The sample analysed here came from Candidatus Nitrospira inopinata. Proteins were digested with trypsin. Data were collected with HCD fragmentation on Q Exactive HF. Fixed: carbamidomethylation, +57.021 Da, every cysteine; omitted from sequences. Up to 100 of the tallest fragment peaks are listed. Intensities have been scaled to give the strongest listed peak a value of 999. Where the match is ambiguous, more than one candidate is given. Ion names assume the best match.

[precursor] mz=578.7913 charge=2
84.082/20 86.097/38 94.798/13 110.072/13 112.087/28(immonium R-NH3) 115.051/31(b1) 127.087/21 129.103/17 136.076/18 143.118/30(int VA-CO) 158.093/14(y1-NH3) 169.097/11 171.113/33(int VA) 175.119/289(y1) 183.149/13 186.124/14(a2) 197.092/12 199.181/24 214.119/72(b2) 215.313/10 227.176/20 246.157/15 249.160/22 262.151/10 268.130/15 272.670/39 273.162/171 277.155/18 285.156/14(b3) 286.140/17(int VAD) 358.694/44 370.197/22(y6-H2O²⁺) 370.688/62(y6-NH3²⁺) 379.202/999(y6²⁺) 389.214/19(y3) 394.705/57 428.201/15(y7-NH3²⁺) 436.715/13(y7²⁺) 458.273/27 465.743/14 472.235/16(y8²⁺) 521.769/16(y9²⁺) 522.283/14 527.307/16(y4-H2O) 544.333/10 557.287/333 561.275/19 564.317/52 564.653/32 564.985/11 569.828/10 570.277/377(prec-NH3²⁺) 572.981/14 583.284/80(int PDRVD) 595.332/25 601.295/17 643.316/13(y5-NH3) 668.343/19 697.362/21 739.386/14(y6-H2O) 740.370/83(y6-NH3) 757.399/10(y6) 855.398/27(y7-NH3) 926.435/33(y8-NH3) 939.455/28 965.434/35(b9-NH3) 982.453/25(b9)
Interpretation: (carb)-AVADPDRVDR, fairly high
Mods: carbamylation on the N-terminus; Formula: C46H77N17O18; Calculated monoisotopic mass: 1155.5632 Da; Cleavages seen: 6 of 9; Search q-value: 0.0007; Protein: Hemerythrin-like domain-containing protein (NITINOP_0167, A0A0S4KLA6); Location: 30-39